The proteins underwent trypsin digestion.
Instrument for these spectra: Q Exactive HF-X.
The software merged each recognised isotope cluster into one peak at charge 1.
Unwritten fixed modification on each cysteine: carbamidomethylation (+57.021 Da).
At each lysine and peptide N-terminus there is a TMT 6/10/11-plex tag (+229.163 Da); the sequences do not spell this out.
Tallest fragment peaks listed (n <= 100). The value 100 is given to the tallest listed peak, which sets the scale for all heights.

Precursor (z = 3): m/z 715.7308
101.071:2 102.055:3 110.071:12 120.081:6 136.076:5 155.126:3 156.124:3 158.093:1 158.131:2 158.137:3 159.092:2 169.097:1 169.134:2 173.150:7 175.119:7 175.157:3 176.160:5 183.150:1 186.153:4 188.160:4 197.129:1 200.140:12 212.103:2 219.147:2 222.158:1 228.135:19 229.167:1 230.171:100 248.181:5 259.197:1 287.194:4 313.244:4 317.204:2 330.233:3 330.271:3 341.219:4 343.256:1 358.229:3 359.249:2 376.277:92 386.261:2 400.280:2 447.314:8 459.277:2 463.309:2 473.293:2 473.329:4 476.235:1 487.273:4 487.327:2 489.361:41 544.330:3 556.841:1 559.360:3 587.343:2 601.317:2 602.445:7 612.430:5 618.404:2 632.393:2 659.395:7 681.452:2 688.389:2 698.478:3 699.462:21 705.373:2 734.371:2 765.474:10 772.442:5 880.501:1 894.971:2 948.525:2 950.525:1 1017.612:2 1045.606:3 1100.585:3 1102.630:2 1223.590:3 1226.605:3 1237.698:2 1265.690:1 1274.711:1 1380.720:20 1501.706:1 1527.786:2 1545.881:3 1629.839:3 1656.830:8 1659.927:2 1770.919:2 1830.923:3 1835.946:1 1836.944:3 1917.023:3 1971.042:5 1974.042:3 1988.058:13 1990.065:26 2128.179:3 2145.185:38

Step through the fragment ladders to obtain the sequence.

Since the precursor at m/z 715.7308 has charge 3+, its neutral mass is 2144.171 Da.

Reading the y ions from the C-terminus, with water plus a proton (19.018) as the start:
y1 376.277: +357.259 = K(+229.16)
y2 489.361: +113.084 = L/I
y3 618.404: +129.043 = E
y4 765.474: +147.070 = F
y5 880.501: +115.027 = D
y7 1100.585: +220.084 = a gap (could be G + Y, in either order)
End of the y ladder to MH+: 1044.59 = a stretch of undetermined residues

b ladder, read from the N-terminal end, beginning with a proton (1.007):
b1 287.194: +286.187 = G with the terminal +229.16
b2 358.229: +71.035 = A
b3 487.273: +129.044 = E
b4 601.317: +114.044 = N
b6 1045.606: +444.289 = a gap (could be K(+229.16) + S, in either order)
b7 1102.630: +57.024 = G
b8 1265.690: +163.060 = Y
b9 1380.720: +115.030 = D
b10 1527.786: +147.066 = F
b11 1656.830: +129.044 = E
Gap from the last b ion to MH+ - H2O: 470.34 = a gap (could be K(+229.16) + L/I, in either order)

These steps get as far as GAEN[444.289 Da]GYDFELK, leaving the gaps open. L stands for leucine or isoleucine, which have the same mass.

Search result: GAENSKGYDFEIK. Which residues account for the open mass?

Gap 444.289 -> SK[TMT6plex] (444.290)
Its calculated mass is 2144.172 Da, and the precursor gives 2144.171.

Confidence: high, 99%
Fragment assignments:
376.277 → y1 +K
489.361 → y2 +I
618.404 → y3 +E
765.474 → y4 +F
880.501 → y5 +D
1100.585 → y7 +GY
287.194 → b1 +G
358.229 → b2 +A
487.273 → b3 +E
601.317 → b4 +N
1045.606 → b6 +SK
1102.630 → b7 +G
1265.690 → b8 +Y
1380.720 → b9 +D
1527.786 → b10 +F
1656.830 → b11 +E
359.249 → y1-NH3
259.197 → a1
330.233 → a2
459.277 → a3
1017.612 → a6
1237.698 → a8
2145.185 → parent
688.389 → internal ENSK
102.055 → immonium E
120.081 → immonium F
136.076 → immonium Y
230.171 → cleaved tag